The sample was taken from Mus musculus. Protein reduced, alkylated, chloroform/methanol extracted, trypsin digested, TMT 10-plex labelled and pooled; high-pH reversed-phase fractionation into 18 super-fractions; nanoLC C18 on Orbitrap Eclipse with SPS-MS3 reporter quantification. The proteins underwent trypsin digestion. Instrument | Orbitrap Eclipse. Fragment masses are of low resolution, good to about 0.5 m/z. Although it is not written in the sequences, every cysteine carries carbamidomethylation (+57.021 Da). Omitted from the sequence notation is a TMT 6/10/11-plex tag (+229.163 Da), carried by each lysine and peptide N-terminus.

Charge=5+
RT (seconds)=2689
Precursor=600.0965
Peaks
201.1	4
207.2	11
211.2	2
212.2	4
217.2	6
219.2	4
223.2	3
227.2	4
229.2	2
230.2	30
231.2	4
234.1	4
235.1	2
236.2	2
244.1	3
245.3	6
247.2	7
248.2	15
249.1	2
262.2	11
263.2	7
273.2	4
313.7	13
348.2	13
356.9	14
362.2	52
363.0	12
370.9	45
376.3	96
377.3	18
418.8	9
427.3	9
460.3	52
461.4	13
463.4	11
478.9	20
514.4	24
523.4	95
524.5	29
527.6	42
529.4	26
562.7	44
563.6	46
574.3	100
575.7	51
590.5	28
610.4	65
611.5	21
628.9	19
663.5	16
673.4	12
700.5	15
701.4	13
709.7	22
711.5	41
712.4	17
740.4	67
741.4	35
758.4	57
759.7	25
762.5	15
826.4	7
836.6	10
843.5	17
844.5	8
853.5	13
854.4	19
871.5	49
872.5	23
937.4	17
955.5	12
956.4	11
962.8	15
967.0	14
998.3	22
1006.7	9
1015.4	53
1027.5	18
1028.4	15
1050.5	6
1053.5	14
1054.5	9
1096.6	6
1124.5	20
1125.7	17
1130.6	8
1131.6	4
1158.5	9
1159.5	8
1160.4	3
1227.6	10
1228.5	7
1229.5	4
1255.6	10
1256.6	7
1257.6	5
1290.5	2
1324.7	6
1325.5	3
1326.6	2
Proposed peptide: DDNPSLPPFERPEAEAMCTSFK
Certainty: secure, 99%
Modified residues: only the fixed ones | Formula: C125[13C]8H204N30[15N]2O42S2 | Theoretical neutral mass: 2995.4461 Da | Error: -0.0 ppm | Explained intensity: 46% | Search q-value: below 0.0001 | From protein: Albumin (Alb, P07724) | Neutral mass: 2995.446 Da | Residues whose order the peaks leave open: D1-D2, P4-S5, P8-E15, M17-C18
Marked peaks:
- y2²⁺, 262.2
- y1, 376.3
- y1 isotope, 377.3
- b2, 460.3
- b2 isotope, 461.4
- y2, 523.4
- y2 isotope, 524.5
- b3, 574.3
- y3, 610.4
- y3 isotope, 611.5
- y16³⁺, 709.7
- y4, 711.5
- y4 isotope, 712.4
- b5-H2O or b11-H2O²⁺, 740.4
- b5, 758.4
- a6, 843.5
- b6-NH3 or y5-NH3, 854.4
- y5 or b6, 871.5
- b15²⁺, 962.8
- b16²⁺, 998.3
- y15²⁺, 1015.4
- b10-NH3, 1324.7
- b10-NH3 isotope, 1325.5